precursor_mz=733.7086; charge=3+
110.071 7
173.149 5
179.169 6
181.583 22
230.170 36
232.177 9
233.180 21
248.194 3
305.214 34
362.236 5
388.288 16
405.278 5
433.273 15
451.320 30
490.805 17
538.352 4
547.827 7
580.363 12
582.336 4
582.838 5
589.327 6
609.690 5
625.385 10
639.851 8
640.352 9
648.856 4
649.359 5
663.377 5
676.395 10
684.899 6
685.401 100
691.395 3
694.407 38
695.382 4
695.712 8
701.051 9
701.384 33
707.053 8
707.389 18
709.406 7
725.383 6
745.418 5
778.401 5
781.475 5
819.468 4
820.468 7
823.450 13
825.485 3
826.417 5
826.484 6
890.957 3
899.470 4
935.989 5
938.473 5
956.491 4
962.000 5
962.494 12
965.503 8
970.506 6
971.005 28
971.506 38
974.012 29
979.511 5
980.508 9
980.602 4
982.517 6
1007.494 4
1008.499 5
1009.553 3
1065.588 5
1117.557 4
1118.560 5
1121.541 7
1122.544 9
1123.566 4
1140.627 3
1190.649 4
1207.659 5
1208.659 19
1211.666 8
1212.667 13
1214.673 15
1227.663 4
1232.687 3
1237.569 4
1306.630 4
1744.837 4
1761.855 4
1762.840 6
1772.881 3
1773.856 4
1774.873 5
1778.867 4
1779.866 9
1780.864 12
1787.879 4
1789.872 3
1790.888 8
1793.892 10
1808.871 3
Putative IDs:
- (tmtpro)-QK(tmtpro)DNS(ph)DNEEK(tmtpro) | confident, 99%
PTMs: a TMTpro tag on the N-terminus, a TMTpro tag on K2, phosphorylation on S5 and a TMTpro tag on K10
Molecular formula: C70[13C]21H151N18[15N]6O35P
Calculated monoisotopic mass: 2198.1038 Da
Backbone bonds with an ion: 8 of 9
From protein: peptidylprolyl isomerase (PF3D7_1212400, Q8I5S8)
Position in protein: 28-37
Peak identities: intact tag at 305.214, a1 at 405.278, b1 at 433.273, y1 at 451.320, b3(2+) at 490.805, b4(2+) at 547.827, y2 at 580.363, b5-98(2+) at 582.336, b5-98(2+) iso1 at 582.838, b6-98(2+) at 639.851, b6-98(2+) iso1 at 640.352, y3-18 at 691.395, precursor-98(3+) at 701.051, y3 at 709.406, y4 at 823.450, y5 at 938.473, b3 at 980.602, y6-98 at 1007.494, y6-98 iso1 at 1008.499, y7-98 at 1121.541, y7-98 iso1 at 1122.544

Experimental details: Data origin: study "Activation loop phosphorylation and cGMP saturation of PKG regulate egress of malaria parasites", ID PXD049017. Taxon: Plasmodium falciparum 3D7. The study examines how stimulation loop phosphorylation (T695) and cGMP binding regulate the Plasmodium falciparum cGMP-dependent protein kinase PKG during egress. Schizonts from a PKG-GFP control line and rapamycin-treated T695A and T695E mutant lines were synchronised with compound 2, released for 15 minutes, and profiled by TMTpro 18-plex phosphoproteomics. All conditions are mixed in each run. Sample conditions: strain: 3D7; material: schizonts; treatment: compound 2 for 2 h then washout for 15 min; extract: phosphopeptides (SMOAC TiO2 and Fe-NTA), high pH reversed-phase fraction; tmt mix: PKG-GFP control, pkg T695A and pkg T695E lines (rapamycin treated), 3 biological x 2 technical replicates; fraction: 4. The protein sample was treated with trypsin for digestion. Acquisition: HCD on Orbitrap Eclipse.